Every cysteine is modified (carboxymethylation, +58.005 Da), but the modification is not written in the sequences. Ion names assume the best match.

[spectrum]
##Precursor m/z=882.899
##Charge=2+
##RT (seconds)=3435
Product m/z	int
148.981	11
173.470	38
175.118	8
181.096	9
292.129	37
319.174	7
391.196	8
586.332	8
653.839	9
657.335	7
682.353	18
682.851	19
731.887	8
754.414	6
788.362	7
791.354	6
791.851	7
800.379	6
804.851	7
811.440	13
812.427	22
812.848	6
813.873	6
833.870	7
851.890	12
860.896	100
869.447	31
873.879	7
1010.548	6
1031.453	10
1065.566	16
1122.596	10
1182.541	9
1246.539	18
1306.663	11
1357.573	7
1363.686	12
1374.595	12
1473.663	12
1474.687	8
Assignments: b2 292.129 | b3 391.196 | y6 788.362 | y8 1031.453 | y10-CH4SO 1182.541 | y10 1246.539 | y11-NH3 1357.573 | y11 1374.595 | y12 1473.663
Candidate: YQVQSQENFEAFM(ox)K
Conf.: strong
PTMs: oxidation on M13
Monoisotopic mass: 1763.7825 Da
Matched intensity: 21%
Bond coverage: 5 of 13
Residues whose order the peaks leave open: Y1-Q2, S5-Q6, E7-N8, F9-K14

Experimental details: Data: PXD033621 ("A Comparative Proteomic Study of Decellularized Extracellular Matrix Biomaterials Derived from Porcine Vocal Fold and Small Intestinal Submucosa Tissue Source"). Organism(s): Sus scrofa. Sample details: material: small intestinal submucosa; treatment: decellularized (commercial). The protease used was trypsin. Instrument of acquisition: Orbitrap Fusion.